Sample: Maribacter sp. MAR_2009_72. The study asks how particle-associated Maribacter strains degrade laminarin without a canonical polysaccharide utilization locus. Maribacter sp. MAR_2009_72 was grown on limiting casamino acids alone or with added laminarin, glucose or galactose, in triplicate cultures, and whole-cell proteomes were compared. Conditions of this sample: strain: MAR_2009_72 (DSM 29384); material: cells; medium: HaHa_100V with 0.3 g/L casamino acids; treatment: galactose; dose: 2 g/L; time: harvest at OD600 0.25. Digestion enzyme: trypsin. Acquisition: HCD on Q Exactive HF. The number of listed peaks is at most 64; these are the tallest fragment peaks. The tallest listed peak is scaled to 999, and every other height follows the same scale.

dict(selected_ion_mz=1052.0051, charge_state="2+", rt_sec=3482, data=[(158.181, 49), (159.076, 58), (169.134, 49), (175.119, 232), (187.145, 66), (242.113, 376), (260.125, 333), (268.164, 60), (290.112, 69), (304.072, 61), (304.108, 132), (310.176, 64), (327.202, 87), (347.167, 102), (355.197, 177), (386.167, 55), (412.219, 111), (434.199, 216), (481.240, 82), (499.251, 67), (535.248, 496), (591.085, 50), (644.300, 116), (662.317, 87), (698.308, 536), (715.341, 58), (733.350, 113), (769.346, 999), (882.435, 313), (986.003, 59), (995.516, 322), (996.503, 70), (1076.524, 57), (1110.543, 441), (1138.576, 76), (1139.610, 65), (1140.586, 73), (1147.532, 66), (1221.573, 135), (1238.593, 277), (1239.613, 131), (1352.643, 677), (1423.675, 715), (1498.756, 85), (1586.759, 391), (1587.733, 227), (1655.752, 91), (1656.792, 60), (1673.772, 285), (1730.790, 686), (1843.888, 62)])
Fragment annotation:
b2: 159.076
y1: 175.119
b3-18: 242.113
b3: 260.125
y3: 347.167
b4-18: 355.197
b5-18: 412.219
y4: 434.199
b6-18: 499.251
y5: 535.248
b7-18: 662.317
y6: 698.308
b8-18: 733.350
y7: 769.346
y8: 882.435
y9: 995.516
y10: 1110.543
b12: 1221.573
y11: 1238.593
y12: 1352.643
y13: 1423.675
y14: 1586.759
y15-18: 1655.752
y15: 1673.772
y16: 1730.790
y17: 1843.888
Suggested sequence: SATIGSYANQDLIAYTSGDR - 0.99
PTMs: none; Chemical formula: C89H139N25O34; Precursor error: +1.9 ppm; Bond coverage: 17 of 19; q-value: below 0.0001; Neutral mass: 2101.996 Da